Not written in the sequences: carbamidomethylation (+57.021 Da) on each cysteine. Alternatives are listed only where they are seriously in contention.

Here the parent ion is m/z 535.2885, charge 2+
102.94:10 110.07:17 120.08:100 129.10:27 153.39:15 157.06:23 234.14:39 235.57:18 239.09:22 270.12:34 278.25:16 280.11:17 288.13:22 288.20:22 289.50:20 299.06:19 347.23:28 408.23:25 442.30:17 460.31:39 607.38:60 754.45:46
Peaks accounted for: 234.14 = y2; 347.23 = y3; 460.31 = y4; 607.38 = y5; 754.45 = y6; 129.10 = y1-H2O; 442.30 = y4-H2O; 288.13 = a2; 408.23 = internal-FFL; 120.08 = imm F
Proposed peptide: EWFFLLSK
Certainty: 65%
Competing matches: EWFFLISK [30%]
The sequence fits with Ile and with Leu.
Observed mass: 1068.562 Da

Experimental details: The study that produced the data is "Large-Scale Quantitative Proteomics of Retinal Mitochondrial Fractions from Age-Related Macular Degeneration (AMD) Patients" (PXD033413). Species of origin: Homo sapiens. Sample conditions: material: retinal pigment epithelium, organelle-enriched fraction; clinical group: early AMD (Minnesota Grading System stage 2). The proteins underwent trypsin digestion. The mass spectrometer was Orbitrap Fusion Lumos.